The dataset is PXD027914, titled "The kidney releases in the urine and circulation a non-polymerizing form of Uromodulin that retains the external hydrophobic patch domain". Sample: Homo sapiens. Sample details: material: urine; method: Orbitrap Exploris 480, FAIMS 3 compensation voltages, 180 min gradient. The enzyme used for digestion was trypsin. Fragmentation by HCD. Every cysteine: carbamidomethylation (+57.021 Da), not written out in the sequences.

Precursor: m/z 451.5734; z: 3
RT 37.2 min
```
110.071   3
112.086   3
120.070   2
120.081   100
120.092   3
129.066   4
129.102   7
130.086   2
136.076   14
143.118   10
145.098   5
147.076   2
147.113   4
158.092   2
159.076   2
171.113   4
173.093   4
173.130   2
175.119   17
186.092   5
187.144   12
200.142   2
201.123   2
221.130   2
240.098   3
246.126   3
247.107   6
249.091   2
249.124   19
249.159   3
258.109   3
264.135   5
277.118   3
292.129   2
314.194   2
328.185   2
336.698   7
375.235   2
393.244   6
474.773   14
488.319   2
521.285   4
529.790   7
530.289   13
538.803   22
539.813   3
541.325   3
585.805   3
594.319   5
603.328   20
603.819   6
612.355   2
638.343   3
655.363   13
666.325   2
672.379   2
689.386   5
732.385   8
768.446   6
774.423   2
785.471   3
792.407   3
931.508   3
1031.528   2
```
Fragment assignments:
- 120.081: F immonium
- 538.803: y8^2
- 603.328: y9^2
- 249.124: a2
- 175.119: y1
- 474.773: y7^2
- 136.076: Y immonium
- 655.363: y5-NH3
- 530.289: y8-NH3^2
- 336.698: y5^2
- 768.446: y6-NH3
- 393.244: y6^2
- 594.319: y9-H2O^2
- 264.135: QY-CO internal
- 258.109: EQ internal
- 541.325: y4-NH3
- 112.086: R-NH3 immonium
- 240.098: EQ-H2O internal
- 785.471: y6
- 277.118: b2
- 931.508: y7-NH3
- 292.129: QY internal
- 158.092: y1-NH3
- 672.379: y5
- 328.185: y5-NH3^2
- 314.194: y2-NH3
Top hit: FEQYINNLRR [99%]
PTMs: none
Molecular formula: C60H93N19O17
Calculated monoisotopic mass: 1351.6997 Da
Precursor mass error: -1.0 ppm
Share of listed intensity explained: 67%
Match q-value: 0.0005
Residues the ladder does not order: N6-R9